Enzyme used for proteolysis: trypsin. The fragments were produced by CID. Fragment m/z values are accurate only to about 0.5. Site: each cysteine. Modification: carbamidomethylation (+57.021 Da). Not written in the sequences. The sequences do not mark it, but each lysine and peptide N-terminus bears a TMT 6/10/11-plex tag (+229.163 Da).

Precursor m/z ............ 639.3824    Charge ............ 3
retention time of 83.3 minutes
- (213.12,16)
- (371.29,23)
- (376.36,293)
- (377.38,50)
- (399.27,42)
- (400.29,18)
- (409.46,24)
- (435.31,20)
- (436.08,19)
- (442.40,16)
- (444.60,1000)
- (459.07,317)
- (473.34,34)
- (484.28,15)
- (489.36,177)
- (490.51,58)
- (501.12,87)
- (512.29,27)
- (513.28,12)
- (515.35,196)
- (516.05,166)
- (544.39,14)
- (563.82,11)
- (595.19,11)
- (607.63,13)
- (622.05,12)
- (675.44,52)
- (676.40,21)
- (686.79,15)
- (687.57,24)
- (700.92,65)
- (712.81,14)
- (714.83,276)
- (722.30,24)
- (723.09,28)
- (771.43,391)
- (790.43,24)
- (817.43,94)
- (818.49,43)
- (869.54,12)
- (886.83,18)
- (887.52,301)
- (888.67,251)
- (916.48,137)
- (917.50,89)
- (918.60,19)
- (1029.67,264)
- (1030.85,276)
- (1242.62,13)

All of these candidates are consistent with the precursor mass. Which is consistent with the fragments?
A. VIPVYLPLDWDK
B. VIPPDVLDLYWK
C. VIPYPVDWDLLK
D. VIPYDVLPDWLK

VIPYDVLPDWLK, listed as D. Matching the b and y ions to the spectrum gives 2 for A, 2 for B, 4 for C and 12 for D.

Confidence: 0.99
Labelled peaks: 376.36 -> y(1) | 377.38 -> y(1) iso1 | 444.60 -> y(5)^2 | 459.07 -> b(6)^2 | 489.36 -> y(2) | 490.51 -> y(2) iso1 | 501.12 -> y(6)^2 | 515.35 -> b(7)^2 | 675.44 -> y(3) | 676.40 -> y(3) iso1 | 714.83 -> b(10)^2 | 771.43 -> b(11)^2 | 790.43 -> y(4) | 817.43 -> b(5) | 818.49 -> b(5) iso1 | 887.52 -> y(5) | 916.48 -> b(6) | 917.50 -> b(6) iso1 | 1029.67 -> b(7)